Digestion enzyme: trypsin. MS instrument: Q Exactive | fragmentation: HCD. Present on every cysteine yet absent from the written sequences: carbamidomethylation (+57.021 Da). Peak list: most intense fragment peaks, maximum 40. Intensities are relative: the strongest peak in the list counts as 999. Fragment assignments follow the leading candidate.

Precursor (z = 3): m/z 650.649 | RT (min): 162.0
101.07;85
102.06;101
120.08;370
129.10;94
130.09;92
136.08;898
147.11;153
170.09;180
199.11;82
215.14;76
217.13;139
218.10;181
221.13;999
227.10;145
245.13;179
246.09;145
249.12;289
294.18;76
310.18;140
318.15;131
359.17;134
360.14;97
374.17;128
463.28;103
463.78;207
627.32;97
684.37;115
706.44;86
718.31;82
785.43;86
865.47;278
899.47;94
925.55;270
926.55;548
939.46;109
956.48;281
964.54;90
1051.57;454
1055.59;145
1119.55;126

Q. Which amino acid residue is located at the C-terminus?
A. Lysine, K.

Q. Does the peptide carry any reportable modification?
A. None to report.

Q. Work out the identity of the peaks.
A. 101.07 = immonium Q; 102.06 = immonium E; 120.08 = immonium F; 129.10 = y1-H2O; 130.09 = y1-NH3; 136.08 = immonium Y; 147.11 = y1; 218.10 = a2; 246.09 = b2; 310.18 = y2; 359.17 = b3; 360.14 = int TEE; 684.37 = y5; 718.31 = b6; 785.43 = y6; 899.47 = y7; 939.46 = y8-NH3; 956.48 = y8; 1119.55 = y9

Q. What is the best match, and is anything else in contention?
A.
* NMLTEELYGNTFQVYK	99%

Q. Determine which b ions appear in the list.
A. b2, b3 and b6.

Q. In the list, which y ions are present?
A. y1, y2, y5, y6, y7, y8 and y9.